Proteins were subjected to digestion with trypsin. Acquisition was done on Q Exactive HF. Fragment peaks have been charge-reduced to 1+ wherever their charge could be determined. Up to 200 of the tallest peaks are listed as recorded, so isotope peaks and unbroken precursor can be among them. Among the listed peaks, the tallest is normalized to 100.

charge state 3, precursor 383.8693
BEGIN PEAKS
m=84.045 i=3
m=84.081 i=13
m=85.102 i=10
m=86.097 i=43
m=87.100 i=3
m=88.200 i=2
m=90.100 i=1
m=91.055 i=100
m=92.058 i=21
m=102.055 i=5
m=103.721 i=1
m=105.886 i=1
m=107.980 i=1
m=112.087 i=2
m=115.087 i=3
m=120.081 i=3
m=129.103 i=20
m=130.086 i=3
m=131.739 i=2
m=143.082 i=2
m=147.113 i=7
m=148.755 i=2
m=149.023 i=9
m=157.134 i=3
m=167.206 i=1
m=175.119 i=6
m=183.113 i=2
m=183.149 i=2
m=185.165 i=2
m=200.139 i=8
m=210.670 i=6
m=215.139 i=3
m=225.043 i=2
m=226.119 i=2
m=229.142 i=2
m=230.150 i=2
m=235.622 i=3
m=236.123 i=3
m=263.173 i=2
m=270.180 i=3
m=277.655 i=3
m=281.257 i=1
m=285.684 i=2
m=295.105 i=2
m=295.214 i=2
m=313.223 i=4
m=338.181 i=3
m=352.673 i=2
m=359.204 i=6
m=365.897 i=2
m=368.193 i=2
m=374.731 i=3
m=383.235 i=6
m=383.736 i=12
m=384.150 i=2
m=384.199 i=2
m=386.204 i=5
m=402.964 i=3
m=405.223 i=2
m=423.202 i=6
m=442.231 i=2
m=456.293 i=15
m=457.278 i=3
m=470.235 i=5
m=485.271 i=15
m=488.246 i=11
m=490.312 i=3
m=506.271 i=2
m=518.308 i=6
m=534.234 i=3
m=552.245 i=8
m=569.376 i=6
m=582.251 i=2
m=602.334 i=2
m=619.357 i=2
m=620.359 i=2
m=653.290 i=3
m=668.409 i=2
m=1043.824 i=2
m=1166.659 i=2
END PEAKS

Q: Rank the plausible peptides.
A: AAKDVLETM[+15.9949]R (confident)

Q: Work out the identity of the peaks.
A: 84.045 (imm(E-H2O)) | 84.081 (imm(K-NH3)) | 86.097 (imm(L/I)) | 87.100 (imm(L/I) isotope) | 102.055 (imm(E)) | 112.087 (imm(R-NH3)) | 115.087 (a2) | 143.082 (b2) | 175.119 (y1) | 359.204 (y3-CH4SO) | 368.193 (b4-H2O) | 386.204 (b4) | 423.202 (y3) | 457.278 (a5) | 485.271 (b5) | 488.246 (b9++) | 534.234 (y4-H2O) | 552.245 (y4)

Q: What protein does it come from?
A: A-type ATP synthase subunit I (NCAV_0070, A0A2K5ANQ4), residues 270 to 279.